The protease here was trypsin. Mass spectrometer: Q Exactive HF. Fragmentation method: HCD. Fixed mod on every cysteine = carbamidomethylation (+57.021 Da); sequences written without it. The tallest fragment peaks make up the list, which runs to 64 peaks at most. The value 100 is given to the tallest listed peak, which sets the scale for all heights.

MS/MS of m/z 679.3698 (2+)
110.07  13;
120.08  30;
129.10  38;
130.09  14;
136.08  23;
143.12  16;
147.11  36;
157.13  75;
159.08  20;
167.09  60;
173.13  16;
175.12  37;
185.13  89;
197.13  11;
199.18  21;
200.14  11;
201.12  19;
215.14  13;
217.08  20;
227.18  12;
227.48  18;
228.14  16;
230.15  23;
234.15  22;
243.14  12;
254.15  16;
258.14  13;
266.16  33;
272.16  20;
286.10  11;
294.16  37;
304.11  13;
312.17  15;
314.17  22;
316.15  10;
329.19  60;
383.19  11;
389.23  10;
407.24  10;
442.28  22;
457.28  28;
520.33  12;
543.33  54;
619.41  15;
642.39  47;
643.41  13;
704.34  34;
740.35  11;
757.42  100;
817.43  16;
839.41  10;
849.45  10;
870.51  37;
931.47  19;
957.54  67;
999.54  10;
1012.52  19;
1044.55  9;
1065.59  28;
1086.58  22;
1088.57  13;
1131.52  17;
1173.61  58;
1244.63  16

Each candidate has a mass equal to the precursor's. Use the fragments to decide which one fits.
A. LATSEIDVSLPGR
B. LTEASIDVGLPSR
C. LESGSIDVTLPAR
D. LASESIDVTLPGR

Pick D, LASESIDVTLPGR. The b and y ions that match come to 6 for A, 4 for B, 2 for C and 12 for D.

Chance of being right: 99%
Assignments:
y1+ 175.12
y3+ 329.19
y4+ 442.28
y5+ 543.33
y6+ 642.39
y7+ 757.42
y8+ 870.51
y9+ 957.54
y10+ 1086.58
y11+ 1173.61
b2+ 185.13
b3+ 272.16
y3-NH3+ 312.17
b3-H2O+ 254.15
b4-H2O+ 383.19
a2+ 157.13
int(AS) 159.08
int(SI-CO) 173.13
int(TL-H2O) 197.13
int(SI) 201.12
int(TL) 215.14
int(SE) 217.08
int(SES-H2O) 286.10
int(SES) 304.11
int(SID) 316.15